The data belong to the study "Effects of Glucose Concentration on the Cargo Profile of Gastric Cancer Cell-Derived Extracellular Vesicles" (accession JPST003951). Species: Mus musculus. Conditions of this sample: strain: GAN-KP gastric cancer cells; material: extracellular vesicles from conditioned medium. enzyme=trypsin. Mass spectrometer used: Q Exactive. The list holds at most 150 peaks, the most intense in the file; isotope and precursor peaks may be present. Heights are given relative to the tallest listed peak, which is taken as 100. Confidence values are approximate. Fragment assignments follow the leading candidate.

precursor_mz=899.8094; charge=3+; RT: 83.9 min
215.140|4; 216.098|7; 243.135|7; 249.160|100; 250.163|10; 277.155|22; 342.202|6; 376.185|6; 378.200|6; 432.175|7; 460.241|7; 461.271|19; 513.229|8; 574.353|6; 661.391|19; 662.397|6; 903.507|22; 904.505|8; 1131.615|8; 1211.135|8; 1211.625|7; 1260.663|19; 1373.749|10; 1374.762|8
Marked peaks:
461.271  y4
574.353  y5 +I
661.391  y6 +S
903.507  y8 +LE
1131.615  y10 +DI
1260.663  y11 +E
1373.749  y12 +L
1211.135  y21²⁺
277.155  b2 +YI
378.200  b3 +T
249.160  a2
215.140  int. IT
216.098  int. TN
243.135  int. LE
342.202  int. VLE
250.163  a2 iso1
662.397  y6 iso1
904.505  y8 iso1
1374.762  y12 iso1
Top candidate: YITNTDVLEM[Oxidation]KLEDILESINSIK (prob. 90%)
Formula: C118H197N27O42S | Theoretical neutral mass: 2696.3830 Da | Precursor error: +8.7 ppm | Bonds covered: 9 of 22 | Protein: Transmembrane emp24 domain-containing protein 5 (Tmed5, Q9CXE7) | Residues: 142-164